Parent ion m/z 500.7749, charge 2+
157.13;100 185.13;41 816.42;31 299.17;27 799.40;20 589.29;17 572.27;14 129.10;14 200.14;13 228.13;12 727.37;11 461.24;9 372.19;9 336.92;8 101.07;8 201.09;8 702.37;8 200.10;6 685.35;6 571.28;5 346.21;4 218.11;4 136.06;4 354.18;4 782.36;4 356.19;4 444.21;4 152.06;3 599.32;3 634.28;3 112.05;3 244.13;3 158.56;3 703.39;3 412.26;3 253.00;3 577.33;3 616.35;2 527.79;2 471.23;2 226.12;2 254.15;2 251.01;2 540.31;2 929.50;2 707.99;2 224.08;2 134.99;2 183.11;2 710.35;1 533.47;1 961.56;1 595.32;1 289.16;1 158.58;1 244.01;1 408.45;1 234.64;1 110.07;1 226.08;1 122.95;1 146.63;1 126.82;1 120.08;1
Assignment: ALNLQDKQA (confidence 0.99)
Mods: none
Chemical formula: C42H73N13O15
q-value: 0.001
From protein: Large ribosomal subunit protein uL10 (rplJ, P0A7J5)
Protein positions: 2-10
Neutral mass: 999.535 Da
Matched peaks: Q immonium = 101.07 | a2 = 157.13 | b2 = 185.13 | y2-H2O = 200.10 | internal LN-CO = 200.14 | y2-NH3 = 201.09 | y2 = 218.11 | internal LN = 228.13 | internal DK = 244.13 | b3 = 299.17 | y3 = 346.21 | internal QDK = 372.19 | b4 = 412.26 | y4-NH3 = 444.21 | y4 = 461.24 | b5 = 540.31 | y5-H2O = 571.28 | y5-NH3 = 572.27 | y5 = 589.29 | y6-NH3 = 685.35 | y6 = 702.37 | y7-NH3 = 799.40 | y7 = 816.42 | y8 = 929.50

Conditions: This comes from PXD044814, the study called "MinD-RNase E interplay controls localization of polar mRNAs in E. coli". Origin (species): Escherichia coli. Conditions of this sample: strain: chi1488 (minicell-producing); material: minicells (cell poles); extract: anti-GFP pull-down of MS2-GFP-bound RNA, on-bead tryptic digest. Enzymatic digestion was performed using trypsin. Instrument used: Q Exactive Plus. Peaks come from MaxQuant's processed lists, in which most multiply charged fragments are given as 1+.